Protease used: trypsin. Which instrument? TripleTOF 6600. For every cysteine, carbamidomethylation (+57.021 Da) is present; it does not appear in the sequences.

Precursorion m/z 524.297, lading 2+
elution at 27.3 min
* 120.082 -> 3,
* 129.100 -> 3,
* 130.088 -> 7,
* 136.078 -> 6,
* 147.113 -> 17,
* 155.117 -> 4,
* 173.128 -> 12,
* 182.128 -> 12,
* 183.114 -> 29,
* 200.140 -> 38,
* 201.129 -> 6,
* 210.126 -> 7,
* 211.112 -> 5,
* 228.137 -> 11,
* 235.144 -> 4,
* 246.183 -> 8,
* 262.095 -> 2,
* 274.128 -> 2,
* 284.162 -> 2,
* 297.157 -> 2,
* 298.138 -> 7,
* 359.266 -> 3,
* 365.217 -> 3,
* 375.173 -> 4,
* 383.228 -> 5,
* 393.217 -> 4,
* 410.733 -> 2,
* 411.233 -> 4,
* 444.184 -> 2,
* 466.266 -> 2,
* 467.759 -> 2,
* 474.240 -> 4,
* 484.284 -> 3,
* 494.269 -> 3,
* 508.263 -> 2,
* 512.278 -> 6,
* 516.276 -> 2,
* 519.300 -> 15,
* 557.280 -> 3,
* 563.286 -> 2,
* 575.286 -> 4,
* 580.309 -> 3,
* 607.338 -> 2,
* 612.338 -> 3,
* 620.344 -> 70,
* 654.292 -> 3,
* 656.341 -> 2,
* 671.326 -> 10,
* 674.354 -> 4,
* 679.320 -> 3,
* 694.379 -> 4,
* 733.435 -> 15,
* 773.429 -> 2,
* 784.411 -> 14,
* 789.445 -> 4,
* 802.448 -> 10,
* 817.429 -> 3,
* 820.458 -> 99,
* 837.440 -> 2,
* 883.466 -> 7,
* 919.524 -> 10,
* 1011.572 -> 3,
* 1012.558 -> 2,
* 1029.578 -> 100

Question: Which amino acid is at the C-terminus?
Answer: It is lysine (K).

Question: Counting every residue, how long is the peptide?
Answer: It contains 10 residues.

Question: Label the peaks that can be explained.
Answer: 130.088 y1-NH3; 147.113 y1; 200.140 a2; 210.126 b2-H2O; 228.137 b2; 297.157 b3-H2O; 298.138 b3-NH3; 410.733 y8^2+; 512.278 b5-NH3; 519.300 y5; 620.344 y6; 733.435 y7; 802.448 y8-H2O; 820.458 y8; 883.466 b9-H2O; 919.524 y9

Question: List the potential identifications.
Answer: QVSLTGMLAK
Assignment confidence: almost certain, 99%

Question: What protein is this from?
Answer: DNA polymerase epsilon catalytic subunit (ECC02_005895, A0A7J6Y2V9, Trypanosoma cruzi), residues 1228 to 1237 (shared; other genes: 2).